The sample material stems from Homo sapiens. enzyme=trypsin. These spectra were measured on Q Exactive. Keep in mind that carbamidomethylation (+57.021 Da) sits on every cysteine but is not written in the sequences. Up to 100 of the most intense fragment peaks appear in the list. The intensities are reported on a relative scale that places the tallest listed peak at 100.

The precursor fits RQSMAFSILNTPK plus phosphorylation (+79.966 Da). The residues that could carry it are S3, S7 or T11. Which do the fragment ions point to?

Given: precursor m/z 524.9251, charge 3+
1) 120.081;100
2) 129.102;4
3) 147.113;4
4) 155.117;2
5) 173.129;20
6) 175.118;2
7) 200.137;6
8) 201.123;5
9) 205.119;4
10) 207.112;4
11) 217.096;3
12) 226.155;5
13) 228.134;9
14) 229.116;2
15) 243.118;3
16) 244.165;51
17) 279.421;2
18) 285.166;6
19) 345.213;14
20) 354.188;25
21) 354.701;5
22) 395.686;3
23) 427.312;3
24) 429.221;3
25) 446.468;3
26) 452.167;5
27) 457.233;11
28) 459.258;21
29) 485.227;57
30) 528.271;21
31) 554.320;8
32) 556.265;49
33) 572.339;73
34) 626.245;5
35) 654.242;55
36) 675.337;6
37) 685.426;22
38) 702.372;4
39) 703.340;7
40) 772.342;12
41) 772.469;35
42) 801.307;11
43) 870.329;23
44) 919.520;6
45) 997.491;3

Localized to S3: RQS(ph)MAFSILNTPK. b5 at 654.242, y7 at 772.469 and b6 at 801.307 can be matched with the modification on S3, but not with it on S7. The evidence from y5 at 572.339, b5 at 654.242 and y7 at 772.469 fits S3 and not T11.

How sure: 0.99
Fragment annotation: 120.081 [immonium F], 129.102 [y1-18], 147.113 [y1], 173.129 [int(SI-28)], 200.137 [int(LN-28)], 201.123 [int(SI)], 226.155 [y2-18], 228.134 [int(LN)], 243.118 [b4-98^2], 244.165 [y2], 285.166 [b2], 345.213 [y3], 354.188 [b3-98], 395.686 [b7-98^2], 452.167 [b3], 459.258 [y4], 485.227 [b4-98], 554.320 [y5-18], 556.265 [b5-98], 572.339 [y5], 626.245 [a5], 654.242 [b5], 685.426 [y6], 703.340 [b6-98], 772.469 [y7], 801.307 [b6], 870.329 [b7-18], 919.520 [y8]